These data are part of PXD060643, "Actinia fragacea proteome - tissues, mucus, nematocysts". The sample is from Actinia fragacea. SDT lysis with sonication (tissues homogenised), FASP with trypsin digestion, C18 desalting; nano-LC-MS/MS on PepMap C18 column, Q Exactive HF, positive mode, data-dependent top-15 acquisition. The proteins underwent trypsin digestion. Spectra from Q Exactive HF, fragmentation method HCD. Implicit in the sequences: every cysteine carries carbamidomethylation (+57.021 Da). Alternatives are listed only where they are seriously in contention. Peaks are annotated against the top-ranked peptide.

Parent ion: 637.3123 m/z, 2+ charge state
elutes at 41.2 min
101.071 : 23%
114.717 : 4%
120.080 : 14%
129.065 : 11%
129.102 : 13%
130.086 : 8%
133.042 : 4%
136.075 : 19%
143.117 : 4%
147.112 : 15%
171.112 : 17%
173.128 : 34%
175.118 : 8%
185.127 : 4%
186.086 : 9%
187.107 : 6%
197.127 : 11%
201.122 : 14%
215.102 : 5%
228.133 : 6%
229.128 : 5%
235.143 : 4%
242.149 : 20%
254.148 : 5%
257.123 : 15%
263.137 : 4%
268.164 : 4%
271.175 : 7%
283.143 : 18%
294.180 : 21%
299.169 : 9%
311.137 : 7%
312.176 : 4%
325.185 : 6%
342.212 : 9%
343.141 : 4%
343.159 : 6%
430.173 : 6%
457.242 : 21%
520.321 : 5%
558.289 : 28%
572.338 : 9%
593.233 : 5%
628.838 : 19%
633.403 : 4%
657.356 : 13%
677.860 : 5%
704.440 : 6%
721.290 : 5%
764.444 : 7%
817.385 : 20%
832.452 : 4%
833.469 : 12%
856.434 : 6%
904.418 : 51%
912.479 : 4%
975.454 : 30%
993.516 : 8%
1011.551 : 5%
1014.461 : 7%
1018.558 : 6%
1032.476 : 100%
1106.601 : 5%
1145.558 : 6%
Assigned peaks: 147.112: y1, 294.180: y2, 558.289: y4, 657.356: y5, 904.418: y7, 975.454: y8, 1032.476: y9, 1145.558: y10, 129.065: b2, 242.149: b3, 299.169: b4, 457.242: b6, 817.385: b9, 129.102: y1-H2O, 130.086: y1-NH3, 1014.461: y9-H2O, 101.071: a2, 271.175: a4, 143.117: int. LG-CO, 171.112: int. LG, 173.128: int. VT-CO, 185.127: int. AL, 201.122: int. VT, 283.143: int. YF-CO, 311.137: int. YF, 120.080: imm(F), 133.042: imm(C(cam)), 136.075: imm(Y)
Suggested sequence: GALGASCVTYFK 0.99
Theoretical neutral mass: 1272.6173 Da
Precursor mass error: -5.7 ppm
Bond coverage: 10 of 11
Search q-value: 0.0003